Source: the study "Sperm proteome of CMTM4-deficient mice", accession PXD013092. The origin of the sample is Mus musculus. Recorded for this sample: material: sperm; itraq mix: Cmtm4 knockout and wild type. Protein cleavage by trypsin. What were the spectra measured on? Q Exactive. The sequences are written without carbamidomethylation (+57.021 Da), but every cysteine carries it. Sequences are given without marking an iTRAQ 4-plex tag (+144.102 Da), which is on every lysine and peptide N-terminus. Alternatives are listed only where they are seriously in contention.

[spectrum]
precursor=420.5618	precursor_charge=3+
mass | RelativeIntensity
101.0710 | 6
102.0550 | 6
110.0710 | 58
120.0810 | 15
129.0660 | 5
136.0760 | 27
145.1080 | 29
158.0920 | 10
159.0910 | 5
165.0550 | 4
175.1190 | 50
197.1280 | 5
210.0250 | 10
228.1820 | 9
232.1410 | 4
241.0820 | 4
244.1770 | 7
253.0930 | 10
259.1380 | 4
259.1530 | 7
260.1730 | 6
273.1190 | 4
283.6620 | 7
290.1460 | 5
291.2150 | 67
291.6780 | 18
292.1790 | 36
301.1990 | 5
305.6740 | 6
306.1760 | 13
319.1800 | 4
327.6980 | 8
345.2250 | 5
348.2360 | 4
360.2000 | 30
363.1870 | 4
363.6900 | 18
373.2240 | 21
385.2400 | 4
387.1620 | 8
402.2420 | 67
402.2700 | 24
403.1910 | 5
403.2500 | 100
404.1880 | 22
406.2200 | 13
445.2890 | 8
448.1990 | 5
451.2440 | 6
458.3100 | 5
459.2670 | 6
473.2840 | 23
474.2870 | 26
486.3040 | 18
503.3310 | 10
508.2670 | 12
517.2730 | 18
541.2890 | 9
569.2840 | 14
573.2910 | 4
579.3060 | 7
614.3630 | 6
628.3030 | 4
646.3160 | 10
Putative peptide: VELQELNDR
Confidence: near certain
Calculated mass: 1258.6639 Da
Share of listed intensity explained: 25%
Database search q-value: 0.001
Precursor neutral mass: 1258.664 Da
Order taken from the database: none
Annotated peaks: y1 at 175.1190, cleaved tag at 145.1080, y3 at 404.1880, b2 at 373.2240, y4 at 517.2730, b3 at 486.3040, y5 at 646.3160, y1-NH3 at 158.0920, y3-NH3 at 387.1620, b1 at 244.1770, E immonium at 102.0550, b4 at 614.3630, Q immonium at 101.0710, a3 at 458.3100, a2 at 345.2250, y2 at 290.1460, y2-NH3 at 273.1190, y4²⁺ at 259.1380, y5-H2O at 628.3030